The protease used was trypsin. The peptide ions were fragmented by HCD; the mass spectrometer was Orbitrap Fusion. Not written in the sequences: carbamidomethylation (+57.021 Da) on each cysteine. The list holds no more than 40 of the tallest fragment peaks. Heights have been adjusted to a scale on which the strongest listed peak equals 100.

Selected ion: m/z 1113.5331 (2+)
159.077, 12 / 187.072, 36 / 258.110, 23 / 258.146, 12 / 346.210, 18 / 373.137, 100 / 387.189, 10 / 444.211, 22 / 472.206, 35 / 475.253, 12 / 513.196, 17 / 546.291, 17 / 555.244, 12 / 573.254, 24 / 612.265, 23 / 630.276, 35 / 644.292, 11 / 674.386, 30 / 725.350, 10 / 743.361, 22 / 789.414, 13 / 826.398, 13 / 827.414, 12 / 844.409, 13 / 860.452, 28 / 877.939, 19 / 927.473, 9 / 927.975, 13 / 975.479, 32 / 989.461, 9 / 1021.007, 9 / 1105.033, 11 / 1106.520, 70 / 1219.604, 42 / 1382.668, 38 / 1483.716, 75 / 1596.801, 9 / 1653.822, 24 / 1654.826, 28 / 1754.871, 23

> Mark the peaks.
159.08  a(2)
187.07  b(2)
258.11  b(3)
258.15  y(2)-NH3
346.21  y(3)
373.14  b(4)
387.19  int ADVT
444.21  a(5)
472.21  b(5)
475.25  y(4)
546.29  y(5)
555.24  b(6)-H2O
573.25  b(6)
612.27  b(7)-H2O
630.28  b(7)
674.39  y(6)
725.35  b(8)-H2O
743.36  b(8)
789.41  y(7)
826.40  b(9)-H2O
827.41  y(15)++
844.41  b(9)
860.45  y(8)
877.94  y(16)++
927.47  y(17)++
927.98  y(17)++ isotope
975.48  y(9)
989.46  b(10)-H2O
1105.03  prec-NH3++
1106.52  y(10)
1219.60  y(11)
1382.67  y(12)
1483.72  y(13)
1596.80  y(14)
1653.82  y(15)
1654.83  y(15) isotope
1754.87  y(16)

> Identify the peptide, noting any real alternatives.
DAADVTGITYIMDADKAEAQK, 99%

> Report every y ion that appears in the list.
y3, y4, y5, y6, y7, y8, y9, y10, y11, y12, y13, y14, y15, y16 and y17.

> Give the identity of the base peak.
At m/z 373.137 the ion is b(4), which denotes the first 4 residues (DAAD), charge 1+.

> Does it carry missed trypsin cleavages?
Missed sites: 1, after K16.

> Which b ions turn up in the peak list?
b2, b3, b4, b5, b6, b7, b8 and b9.